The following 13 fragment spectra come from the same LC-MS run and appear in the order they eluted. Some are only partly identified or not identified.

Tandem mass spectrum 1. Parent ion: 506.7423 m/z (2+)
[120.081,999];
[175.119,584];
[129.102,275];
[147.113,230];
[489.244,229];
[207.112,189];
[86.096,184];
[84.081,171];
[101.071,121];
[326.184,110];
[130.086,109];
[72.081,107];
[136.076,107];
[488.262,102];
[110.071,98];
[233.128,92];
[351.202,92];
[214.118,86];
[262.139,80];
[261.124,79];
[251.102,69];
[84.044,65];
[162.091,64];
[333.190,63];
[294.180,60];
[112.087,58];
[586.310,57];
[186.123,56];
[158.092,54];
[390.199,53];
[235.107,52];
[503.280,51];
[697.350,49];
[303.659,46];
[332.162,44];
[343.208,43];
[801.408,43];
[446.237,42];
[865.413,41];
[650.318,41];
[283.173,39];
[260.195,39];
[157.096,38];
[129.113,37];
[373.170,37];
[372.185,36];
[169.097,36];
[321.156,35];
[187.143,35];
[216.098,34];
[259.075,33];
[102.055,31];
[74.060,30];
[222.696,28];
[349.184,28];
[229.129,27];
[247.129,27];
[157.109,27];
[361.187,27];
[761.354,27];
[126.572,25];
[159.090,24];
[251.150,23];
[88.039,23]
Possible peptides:
1) FSQM(+15.99)LQDK (prob. 0.99)
Calculated mass: 1011.4695 Da | Error: +0.5 ppm | Observed mass: 1011.470 Da
Fragment assignments: y1 = 147.113; y2 = 262.139; y3 = 390.199; y4 = 503.280; y5 = 650.318; y7 = 865.413; b2 = 235.107; y1-H2O = 129.102; y1-NH3 = 130.086; y3-H2O = 372.185; y3-NH3 = 373.170; y6-NH3 = 761.354; y7-CH4SO = 801.408; a2 = 207.112; Imm-Q-NH3 = 84.044; Imm-K-NH3 = 84.081; Imm-L/I = 86.096; Imm-D = 88.039; Imm-Q = 101.071; Imm-F = 120.081

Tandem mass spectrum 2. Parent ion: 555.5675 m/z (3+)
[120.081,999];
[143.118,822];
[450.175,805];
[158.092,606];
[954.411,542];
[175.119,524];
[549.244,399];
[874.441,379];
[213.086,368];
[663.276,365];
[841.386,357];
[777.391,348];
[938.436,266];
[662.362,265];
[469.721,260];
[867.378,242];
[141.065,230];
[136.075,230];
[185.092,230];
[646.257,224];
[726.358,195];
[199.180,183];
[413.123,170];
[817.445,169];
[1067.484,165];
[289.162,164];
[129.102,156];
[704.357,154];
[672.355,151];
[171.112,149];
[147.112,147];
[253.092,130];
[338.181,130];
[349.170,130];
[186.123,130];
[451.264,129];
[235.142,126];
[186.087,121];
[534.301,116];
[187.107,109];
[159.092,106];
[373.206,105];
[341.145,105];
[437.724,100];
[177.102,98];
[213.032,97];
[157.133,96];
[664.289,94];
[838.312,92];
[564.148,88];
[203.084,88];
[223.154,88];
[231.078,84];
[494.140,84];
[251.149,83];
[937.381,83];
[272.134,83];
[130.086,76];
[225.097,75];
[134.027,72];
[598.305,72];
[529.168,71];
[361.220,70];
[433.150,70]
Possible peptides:
1) NAC(+57.02)DHLSGFNVC(+57.02)N(+0.98)R (prob. 0.99)
Calculated mass: 1663.6831 Da | Error: -1.5 ppm | Observed mass: 1663.681 Da
Fragment assignments: y1 = 175.119; y3 = 450.175; y4 = 549.244; y7 = 867.378; y8 = 954.411; y9 = 1067.484; b2 = 186.087; y2-H2O = 272.134; y3-NH3 = 433.150; y5-NH3 = 646.257; y8-NH3 = 937.381; b8-NH3 = 838.312; a2 = 158.092; internal-HLS = 338.181; internal-C(+57.02)DH = 413.123; Imm-F = 120.081

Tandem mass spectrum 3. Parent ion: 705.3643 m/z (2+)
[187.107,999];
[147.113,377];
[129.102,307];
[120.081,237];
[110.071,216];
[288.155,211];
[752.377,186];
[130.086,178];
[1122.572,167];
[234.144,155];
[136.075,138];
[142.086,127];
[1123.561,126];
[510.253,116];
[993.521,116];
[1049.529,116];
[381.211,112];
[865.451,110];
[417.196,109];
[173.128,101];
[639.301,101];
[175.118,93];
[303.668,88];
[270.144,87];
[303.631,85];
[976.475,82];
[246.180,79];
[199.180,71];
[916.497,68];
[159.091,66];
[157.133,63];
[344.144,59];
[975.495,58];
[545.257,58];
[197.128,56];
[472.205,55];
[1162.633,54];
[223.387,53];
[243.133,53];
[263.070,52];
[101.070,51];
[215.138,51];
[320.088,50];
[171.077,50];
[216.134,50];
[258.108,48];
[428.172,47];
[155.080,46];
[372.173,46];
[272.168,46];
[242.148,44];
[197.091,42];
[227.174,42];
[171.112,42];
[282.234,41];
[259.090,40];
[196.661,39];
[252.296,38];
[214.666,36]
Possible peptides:
1) TK(+58.01)EQILEEFSK (prob. 0.75)
Observed mass: 1408.714 Da
Fragment assignments: y1 = 147.113; y2 = 234.144; y3 = 381.211; y4 = 510.253; y5 = 639.301; y6 = 752.377; y7 = 865.451; y8 = 993.521; y9 = 1122.572; b2 = 288.155; b3 = 417.196; b4 = 545.257; y1-H2O = 129.102; y1-NH3 = 130.086; y2-H2O = 216.134; b2-H2O = 270.144; internal-LEE = 372.173; Imm-Q = 101.070; Imm-F = 120.081

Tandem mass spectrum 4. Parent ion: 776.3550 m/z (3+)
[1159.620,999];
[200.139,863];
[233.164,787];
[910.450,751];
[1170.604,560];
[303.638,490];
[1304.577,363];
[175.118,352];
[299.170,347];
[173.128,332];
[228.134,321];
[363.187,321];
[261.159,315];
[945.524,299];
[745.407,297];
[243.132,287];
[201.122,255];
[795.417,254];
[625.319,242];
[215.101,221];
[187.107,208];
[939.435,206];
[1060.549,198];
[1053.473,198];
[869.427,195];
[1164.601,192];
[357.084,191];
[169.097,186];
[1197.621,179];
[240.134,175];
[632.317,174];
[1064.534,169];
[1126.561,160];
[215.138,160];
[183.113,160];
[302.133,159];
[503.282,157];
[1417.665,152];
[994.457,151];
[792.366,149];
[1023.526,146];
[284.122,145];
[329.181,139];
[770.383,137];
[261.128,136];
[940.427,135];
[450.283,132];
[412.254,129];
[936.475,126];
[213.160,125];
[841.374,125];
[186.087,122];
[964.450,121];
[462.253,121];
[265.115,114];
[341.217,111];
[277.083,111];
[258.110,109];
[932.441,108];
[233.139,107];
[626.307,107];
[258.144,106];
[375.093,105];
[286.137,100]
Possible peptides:
1) NLAM(+15.99)EATYINHNFSQ(+0.98)QC(+57.02)LR (prob. 0.50)
2) NLAM(+15.99)EATYINHNFSQQ(+0.98)C(+57.02)LR (prob. 0.45)
Observed mass: 2326.043 Da
Fragment assignments (top candidate): y1 = 175.118; y6 = 792.366; y7 = 939.435; y8 = 1053.473; y10 = 1304.577; y11 = 1417.665; b2 = 228.134; b3 = 299.170; a2 = 200.139; internal-EAT-H2O = 284.122; internal-EAT = 302.133

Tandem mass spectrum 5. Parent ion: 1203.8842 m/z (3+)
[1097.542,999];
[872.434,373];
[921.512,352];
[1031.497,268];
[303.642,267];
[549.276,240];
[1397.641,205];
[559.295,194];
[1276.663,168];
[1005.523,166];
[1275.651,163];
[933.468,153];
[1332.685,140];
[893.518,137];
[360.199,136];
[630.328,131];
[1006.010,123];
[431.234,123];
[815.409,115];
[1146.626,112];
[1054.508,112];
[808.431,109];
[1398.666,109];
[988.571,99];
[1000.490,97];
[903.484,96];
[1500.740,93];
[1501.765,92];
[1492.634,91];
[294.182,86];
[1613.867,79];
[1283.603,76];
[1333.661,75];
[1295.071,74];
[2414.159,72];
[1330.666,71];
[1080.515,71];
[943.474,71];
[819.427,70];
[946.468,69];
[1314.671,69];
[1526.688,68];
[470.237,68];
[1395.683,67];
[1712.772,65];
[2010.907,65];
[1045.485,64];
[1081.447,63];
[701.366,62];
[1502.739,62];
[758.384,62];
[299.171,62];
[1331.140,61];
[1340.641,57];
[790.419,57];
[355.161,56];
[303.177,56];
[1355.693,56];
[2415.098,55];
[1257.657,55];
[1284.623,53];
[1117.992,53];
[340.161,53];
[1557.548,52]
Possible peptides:
1) DWELLPSAAASAEPQSKN(+0.98)LDSGHC(+57.02)VPEPSSSGQR via the M+1 peak (prob. 0.30)
2) YGPIQVEC(+57.02)MSC(+57.02)SMDC(+57.02)DVINRIFRIC(+57.02)NLTR via the M+2 peak (prob. 0.10)
3) DWELLPSAAASAEPQ(+0.98)SKNLDSGHC(+57.02)VPEPSSSGQR via the M+1 peak (prob. 0.05)
4) DWELLPSAAASAEPQSKNLDSGHC(+57.02)VPEPSSSGQR via the M+2 peak (prob. 0.05)
Observed mass: 3608.631 Da (M+1 peak)
Fragment assignments (top candidate): y2 = 303.177; y3 = 360.199; y13 = 1397.641; y16 = 1712.772; b10 = 1054.508; b24++ = 1283.603

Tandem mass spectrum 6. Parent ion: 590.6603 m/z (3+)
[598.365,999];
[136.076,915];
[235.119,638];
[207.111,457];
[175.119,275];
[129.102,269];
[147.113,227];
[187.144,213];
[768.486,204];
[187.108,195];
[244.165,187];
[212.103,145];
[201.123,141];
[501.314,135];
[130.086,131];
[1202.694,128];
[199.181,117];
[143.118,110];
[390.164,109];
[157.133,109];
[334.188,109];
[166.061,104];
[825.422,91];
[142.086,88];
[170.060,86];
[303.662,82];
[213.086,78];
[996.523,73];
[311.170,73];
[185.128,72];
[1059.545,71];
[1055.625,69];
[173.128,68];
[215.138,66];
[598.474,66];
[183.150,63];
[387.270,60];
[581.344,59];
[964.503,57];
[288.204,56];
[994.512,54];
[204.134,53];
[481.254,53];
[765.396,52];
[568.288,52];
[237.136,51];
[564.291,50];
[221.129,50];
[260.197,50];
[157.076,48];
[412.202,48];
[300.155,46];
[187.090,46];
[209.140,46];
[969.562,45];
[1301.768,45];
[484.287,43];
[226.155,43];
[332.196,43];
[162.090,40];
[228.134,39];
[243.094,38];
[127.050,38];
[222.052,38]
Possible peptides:
1) AYPHVFTK(+58.01)GIPNVLR (prob. 0.75)
Observed mass: 1768.959 Da
Fragment assignments: y1 = 175.119; y2 = 288.204; y3 = 387.270; y4 = 501.314; y5 = 598.365; y7 = 768.486; y9 = 1055.625; y10 = 1202.694; y11 = 1301.768; b5 = 568.288; b9 = 1059.545; y4-NH3 = 484.287; y5-NH3 = 581.344; a2 = 207.111; internal-HV-CO = 209.140; internal-PN = 212.103; internal-PH = 235.119; internal-HV = 237.136; internal-PNV = 311.170; internal-PHV = 334.188; internal-PHVF = 481.254; Imm-Y = 136.076

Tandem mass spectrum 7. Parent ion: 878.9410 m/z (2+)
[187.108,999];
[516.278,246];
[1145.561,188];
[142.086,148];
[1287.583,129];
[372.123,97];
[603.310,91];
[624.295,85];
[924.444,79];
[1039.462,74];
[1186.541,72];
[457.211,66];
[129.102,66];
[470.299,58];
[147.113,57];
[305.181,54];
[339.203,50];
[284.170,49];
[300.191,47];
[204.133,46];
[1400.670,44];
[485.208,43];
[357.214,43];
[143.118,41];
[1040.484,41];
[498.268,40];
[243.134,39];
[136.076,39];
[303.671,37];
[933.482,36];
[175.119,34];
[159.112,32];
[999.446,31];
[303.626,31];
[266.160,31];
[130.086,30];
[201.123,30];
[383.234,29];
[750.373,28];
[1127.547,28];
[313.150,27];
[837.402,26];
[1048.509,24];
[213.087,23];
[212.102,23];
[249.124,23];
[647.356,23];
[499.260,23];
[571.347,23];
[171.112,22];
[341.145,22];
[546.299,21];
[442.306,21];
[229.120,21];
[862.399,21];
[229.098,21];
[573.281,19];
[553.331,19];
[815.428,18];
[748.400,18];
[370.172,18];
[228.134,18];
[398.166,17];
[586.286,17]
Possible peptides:
1) GLK(+58.01)LTFDSSFSPNTGK (prob. 0.70)
Observed mass: 1755.867 Da
Fragment assignments: y1 = 147.113; y2 = 204.133; y3 = 305.181; y5 = 516.278; y6 = 603.310; y7 = 750.373; y8 = 837.402; y9 = 924.444; y10 = 1039.462; y11 = 1186.541; y12 = 1287.583; y13 = 1400.670; b2 = 171.112; b3 = 357.214; b4 = 470.299; b5 = 571.347; y1-H2O = 129.102; y1-NH3 = 130.086; y2-NH3 = 187.108; y5-H2O = 498.268; y5-NH3 = 499.260; y6-NH3 = 586.286; b3-H2O = 339.203; b5-H2O = 553.331; b7-H2O = 815.428; a2 = 143.118; a4 = 442.306; internal-PN = 212.102; internal-TF = 249.124; internal-LK(+58.01) = 300.191; internal-PNT = 313.150; internal-PNTG = 370.172

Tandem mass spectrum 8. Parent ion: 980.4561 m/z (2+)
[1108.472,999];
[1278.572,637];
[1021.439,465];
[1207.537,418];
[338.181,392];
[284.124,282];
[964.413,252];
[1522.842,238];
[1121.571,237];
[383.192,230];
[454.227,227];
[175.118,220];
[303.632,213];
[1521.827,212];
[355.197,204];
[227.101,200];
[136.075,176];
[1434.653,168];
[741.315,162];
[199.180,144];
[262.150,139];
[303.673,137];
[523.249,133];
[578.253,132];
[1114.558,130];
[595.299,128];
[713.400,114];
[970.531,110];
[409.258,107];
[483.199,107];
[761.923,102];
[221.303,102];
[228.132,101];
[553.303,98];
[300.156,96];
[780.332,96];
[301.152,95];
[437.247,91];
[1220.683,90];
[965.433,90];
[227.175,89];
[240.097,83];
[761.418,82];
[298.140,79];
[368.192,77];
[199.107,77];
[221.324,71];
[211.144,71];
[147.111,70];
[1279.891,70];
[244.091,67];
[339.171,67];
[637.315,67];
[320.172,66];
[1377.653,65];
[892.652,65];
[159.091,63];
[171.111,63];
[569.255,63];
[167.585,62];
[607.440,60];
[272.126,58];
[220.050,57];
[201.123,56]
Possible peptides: unidentified
Observed mass: 1958.898 Da

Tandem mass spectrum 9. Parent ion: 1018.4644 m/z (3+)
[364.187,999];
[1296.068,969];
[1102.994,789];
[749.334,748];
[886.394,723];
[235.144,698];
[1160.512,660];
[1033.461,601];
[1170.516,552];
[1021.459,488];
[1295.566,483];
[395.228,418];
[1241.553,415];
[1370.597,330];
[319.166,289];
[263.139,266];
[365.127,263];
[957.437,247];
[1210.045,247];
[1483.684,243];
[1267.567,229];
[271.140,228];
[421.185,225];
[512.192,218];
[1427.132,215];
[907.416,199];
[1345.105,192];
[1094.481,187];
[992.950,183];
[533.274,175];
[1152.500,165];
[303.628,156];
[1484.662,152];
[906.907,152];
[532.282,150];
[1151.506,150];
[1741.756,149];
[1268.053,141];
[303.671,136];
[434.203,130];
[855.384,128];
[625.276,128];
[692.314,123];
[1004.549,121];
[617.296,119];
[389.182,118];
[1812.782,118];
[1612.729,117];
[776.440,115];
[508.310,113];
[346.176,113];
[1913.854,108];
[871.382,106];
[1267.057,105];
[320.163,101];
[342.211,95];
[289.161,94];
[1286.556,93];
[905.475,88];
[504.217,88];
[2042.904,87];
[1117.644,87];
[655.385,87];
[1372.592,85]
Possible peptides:
1) SIYVGNVDYGATAEELEAHFHGC(+57.02)GSVNR via the M+1 peak (prob. 0.90)
Calculated mass: 3051.3781 Da | Observed mass: 3052.371 Da (M+1 peak)
Fragment assignments: y2 = 289.161; y5 = 532.282; y6 = 692.314; y7 = 749.334; y8 = 886.394; y9 = 1033.461; y10 = 1170.516; y11 = 1241.553; y12 = 1370.597; y13 = 1483.684; y14 = 1612.729; y15 = 1741.756; y15++ = 871.382; y16++ = 906.907; y17 = 1913.854; y17++ = 957.437; y18++ = 992.950; y19++ = 1021.459; y20++ = 1102.994; y21++ = 1160.512; y22++ = 1210.045; y23++ = 1267.057; y24++ = 1295.566; y25++ = 1345.105; b3 = 364.187; y10-H2O = 1152.500; y20-NH3++ = 1094.481; y21-H2O++ = 1151.506; y24-H2O++ = 1286.556; b3-H2O = 346.176; b6-NH3 = 617.296; internal-YV-CO = 235.144; internal-YV = 263.139; internal-VGN = 271.140; internal-YVG = 320.163; internal-YVGN = 434.203; y16++ 13C = 907.416; y23++ 13C = 1267.567; y24++ 13C = 1296.068

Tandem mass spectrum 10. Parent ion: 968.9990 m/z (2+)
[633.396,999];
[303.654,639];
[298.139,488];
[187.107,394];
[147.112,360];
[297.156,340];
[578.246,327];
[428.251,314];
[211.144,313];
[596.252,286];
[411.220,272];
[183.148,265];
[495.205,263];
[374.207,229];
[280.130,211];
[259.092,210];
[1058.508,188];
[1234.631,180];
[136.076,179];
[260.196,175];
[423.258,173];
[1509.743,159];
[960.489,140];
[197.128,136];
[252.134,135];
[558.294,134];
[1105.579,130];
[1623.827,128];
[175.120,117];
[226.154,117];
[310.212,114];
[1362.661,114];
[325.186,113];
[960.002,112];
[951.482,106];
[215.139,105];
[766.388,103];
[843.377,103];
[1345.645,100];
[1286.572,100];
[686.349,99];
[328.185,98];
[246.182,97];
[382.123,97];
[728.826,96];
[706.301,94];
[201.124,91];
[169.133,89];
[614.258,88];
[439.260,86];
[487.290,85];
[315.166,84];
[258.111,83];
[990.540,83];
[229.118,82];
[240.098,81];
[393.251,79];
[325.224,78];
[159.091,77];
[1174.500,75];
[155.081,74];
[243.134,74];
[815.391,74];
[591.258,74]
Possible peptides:
1) QK(+58.01)LFQEDDEIPLYLK (prob. 0.75)
Observed mass: 1935.983 Da
Fragment assignments: y1 = 147.112; y2 = 260.196; y3 = 423.258; y5 = 633.396; y8 = 990.540; y9 = 1105.579; y10 = 1234.631; y11 = 1362.661; y12 = 1509.743; b2 = 315.166; b3 = 428.251; b9++ = 596.252; y11-NH3 = 1345.645; b2-H2O = 297.156; b2-NH3 = 298.139; b3-NH3 = 411.220; b4-NH3 = 558.294; b5-NH3 = 686.349; b6-NH3 = 815.391; b9-NH3 = 1174.500; b10-H2O = 1286.572; precursor-H2O++ = 960.002; precursor-NH3++ = 960.489; internal-IP-CO = 183.148; internal-IP = 211.144; internal-EI-CO = 215.139; internal-EI = 243.134; internal-PLY = 374.207; internal-IPLY = 487.290; Imm-Y = 136.076

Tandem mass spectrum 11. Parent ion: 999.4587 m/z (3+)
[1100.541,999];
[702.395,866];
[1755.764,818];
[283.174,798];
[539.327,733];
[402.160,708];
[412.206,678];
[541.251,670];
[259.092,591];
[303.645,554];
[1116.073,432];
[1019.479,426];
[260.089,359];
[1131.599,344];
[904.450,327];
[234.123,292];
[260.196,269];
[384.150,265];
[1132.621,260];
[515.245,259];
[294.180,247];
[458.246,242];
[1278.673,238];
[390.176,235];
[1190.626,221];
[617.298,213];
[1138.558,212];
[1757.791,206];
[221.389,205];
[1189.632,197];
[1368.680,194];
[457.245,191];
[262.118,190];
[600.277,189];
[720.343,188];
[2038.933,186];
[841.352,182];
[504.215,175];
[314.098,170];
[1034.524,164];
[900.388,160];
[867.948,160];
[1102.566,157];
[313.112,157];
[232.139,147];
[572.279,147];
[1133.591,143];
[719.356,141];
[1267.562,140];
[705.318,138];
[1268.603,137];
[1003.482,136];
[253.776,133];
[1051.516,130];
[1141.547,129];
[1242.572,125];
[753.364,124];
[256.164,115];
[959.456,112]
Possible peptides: no confident match
Observed mass: 2995.354 Da

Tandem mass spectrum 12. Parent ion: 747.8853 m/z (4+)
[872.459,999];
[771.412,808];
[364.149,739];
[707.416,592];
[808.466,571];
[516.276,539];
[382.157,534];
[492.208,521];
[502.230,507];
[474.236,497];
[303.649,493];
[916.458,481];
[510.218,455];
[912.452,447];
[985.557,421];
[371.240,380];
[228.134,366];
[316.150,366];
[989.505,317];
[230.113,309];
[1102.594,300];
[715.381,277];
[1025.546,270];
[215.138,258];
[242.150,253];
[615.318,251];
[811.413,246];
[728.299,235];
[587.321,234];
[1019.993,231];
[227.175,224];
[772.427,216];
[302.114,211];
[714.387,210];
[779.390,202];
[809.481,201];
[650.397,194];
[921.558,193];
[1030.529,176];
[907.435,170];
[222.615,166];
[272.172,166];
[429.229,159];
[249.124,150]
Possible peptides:
1) GLGVDSVDKDAMNAAIQQAIKAQPSM(+15.99)SPK via the M+2 peak (prob. 0.60)
Observed mass: 2987.512 Da (M+2 peak)
Fragment assignments: y9 = 989.505; y10 = 1102.594; y11++ = 587.321; y13++ = 715.381; b3 = 228.134; b16++ = 779.390; b18++ = 907.435

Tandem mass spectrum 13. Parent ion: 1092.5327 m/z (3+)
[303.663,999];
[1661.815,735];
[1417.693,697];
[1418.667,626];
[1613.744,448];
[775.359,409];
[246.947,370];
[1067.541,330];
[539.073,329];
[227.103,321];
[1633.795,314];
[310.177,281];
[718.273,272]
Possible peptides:
1) TTQLIEMLHADM(+15.99)NVPFPEGFVIANDVDNK via the M+1 peak (prob. 0.50)
2) TTQLIEM(+15.99)LHADMNVPFPEGFVIANDVDNK via the M+1 peak (prob. 0.10)
Observed mass: 3274.576 Da (M+1 peak)
Fragment assignments (top candidate): y7 = 775.359; y13 = 1417.693; y15 = 1661.815; b9 = 1067.541; b14 = 1613.744; internal-PE = 227.103

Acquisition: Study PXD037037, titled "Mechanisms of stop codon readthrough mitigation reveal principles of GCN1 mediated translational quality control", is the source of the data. Organisms in this study: Caenorhabditis elegans and Homo sapiens. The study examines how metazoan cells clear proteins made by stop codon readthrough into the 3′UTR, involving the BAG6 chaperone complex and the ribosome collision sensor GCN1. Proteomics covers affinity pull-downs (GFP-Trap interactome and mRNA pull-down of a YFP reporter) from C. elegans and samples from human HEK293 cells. For digestion, trypsin was used. Spectra were recorded on Q Exactive HF using HCD fragmentation.